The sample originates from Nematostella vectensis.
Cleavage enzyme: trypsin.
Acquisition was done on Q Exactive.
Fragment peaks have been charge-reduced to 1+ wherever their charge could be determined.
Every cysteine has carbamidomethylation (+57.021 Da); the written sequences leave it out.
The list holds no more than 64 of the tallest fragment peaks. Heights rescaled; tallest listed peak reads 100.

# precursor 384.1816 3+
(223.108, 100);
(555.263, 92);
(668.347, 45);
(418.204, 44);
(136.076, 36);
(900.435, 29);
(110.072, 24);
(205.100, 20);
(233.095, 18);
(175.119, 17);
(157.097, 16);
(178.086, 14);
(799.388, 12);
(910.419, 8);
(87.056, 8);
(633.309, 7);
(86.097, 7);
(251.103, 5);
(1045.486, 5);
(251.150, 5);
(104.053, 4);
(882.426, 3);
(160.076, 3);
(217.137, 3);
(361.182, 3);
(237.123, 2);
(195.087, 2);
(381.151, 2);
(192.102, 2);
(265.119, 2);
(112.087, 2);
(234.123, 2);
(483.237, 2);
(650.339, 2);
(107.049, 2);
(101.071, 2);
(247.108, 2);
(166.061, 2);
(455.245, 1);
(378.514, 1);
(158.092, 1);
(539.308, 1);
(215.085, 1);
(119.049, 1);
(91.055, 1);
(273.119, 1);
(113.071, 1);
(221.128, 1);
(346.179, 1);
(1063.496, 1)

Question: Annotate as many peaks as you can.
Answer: 175.12: y1 +R, 361.18: y3 +AD, 418.20: y4 +G, 555.26: y5 +H, 668.35: y6 +L, 799.39: y7 +M, 900.44: y8 +T, 1063.50: y9 +Y, 251.10: b2 +SY, 158.09: y1-NH3, 273.12: y2-NH3, 650.34: y6-H2O, 882.43: y8-H2O, 1045.49: y9-H2O, 233.10: b2-H2O, 223.11: a2, 195.09: HG internal, 237.12: YT-CO internal, 247.11: YT-H2O internal, 251.15: LH internal, 265.12: YT internal, 346.18: TML internal, 381.15: HGAD internal, 483.24: TMLH internal, 86.10: imm. L/I, 104.05: imm. M, 110.07: imm. H, 112.09: imm. R-NH3, 136.08: imm. Y

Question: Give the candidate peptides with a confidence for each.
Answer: SYTMLHGADR (99%)

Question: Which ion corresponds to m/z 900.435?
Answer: m/z 900.435 = y8; the last 8 residues (TMLHGADR), charge 1+.

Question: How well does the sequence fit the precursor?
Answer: Taking 384.1818 as the calculated m/z, the error equals -0.6 ppm.

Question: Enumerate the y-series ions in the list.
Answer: y1, y3, y4, y5, y6, y7, y8 and y9.